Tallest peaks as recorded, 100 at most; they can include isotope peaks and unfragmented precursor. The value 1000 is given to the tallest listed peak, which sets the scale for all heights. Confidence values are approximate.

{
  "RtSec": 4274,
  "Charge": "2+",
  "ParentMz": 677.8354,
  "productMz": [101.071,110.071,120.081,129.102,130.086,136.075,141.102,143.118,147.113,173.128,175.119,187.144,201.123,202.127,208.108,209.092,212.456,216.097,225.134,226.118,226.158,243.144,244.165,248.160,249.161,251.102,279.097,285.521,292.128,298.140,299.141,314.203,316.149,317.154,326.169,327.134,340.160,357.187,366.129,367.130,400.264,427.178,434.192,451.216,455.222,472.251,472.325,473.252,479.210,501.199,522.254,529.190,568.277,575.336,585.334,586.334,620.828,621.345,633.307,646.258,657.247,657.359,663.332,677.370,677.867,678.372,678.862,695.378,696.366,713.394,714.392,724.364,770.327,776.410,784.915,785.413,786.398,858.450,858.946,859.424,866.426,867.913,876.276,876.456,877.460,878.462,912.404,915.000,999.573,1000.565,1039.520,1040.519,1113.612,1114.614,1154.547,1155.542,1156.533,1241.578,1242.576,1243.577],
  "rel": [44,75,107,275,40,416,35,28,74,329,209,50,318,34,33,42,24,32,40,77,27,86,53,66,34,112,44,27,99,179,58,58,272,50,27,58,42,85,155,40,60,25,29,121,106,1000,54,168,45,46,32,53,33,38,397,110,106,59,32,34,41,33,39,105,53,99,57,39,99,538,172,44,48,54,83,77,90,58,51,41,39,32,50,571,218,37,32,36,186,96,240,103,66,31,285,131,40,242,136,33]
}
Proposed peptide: ISDYYQIPAER (very high, 99%)
PTMs: none
Elemental formula: C61H91N15O20
Calculated monoisotopic mass: 1353.6565 Da
Mass error: -0.2 ppm
Backbone bonds with an ion: 8 of 10
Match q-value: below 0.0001
Protein: Phosphatase (BATR1942_03195, A0ABN3Z705)
Measured neutral mass: 1353.656 Da
Stretches of unproven order: P8-E10
Ions assigned:
101.07 Imm-Q
136.08 Imm-Y
173.13 a2
175.12 y1
201.12 b2
202.13 b2 isotope
251.10 int. DY-CO
279.10 int. DY
292.13 int. YQ
298.14 b3-H2O
299.14 int. YY-CO
316.15 b3
317.15 b3 isotope
327.13 int. YY
357.19 y3-H2O
366.13 int. SDY
367.13 int. SDY isotope
451.22 a4
455.22 y4-NH3
472.25 y4
473.25 y4 isotope
479.21 b4
529.19 int. SDYY
568.28 int. YYQI
585.33 y5
586.33 y5 isotope
695.38 y6-H2O
696.37 y6-NH3
713.39 y6
714.39 y6 isotope
770.33 b6
858.45 y7-H2O
859.42 y7-NH3
876.46 y7
877.46 y7 isotope
878.46 y7 2nd isotope
1039.52 y8
1040.52 y8 isotope
1154.55 y9
1155.54 y9 isotope
1241.58 y10
1242.58 y10 isotope
1243.58 y10 2nd isotope

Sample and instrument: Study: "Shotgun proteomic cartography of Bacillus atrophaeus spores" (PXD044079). The analysed material came from Bacillus atrophaeus ATCC 9372. Experimental condition: strain: ATCC 9372; material: spores; extract: SDS-PAGE single band, trypsin digest. The protease used was trypsin. Instrument for these spectra: Q Exactive HF.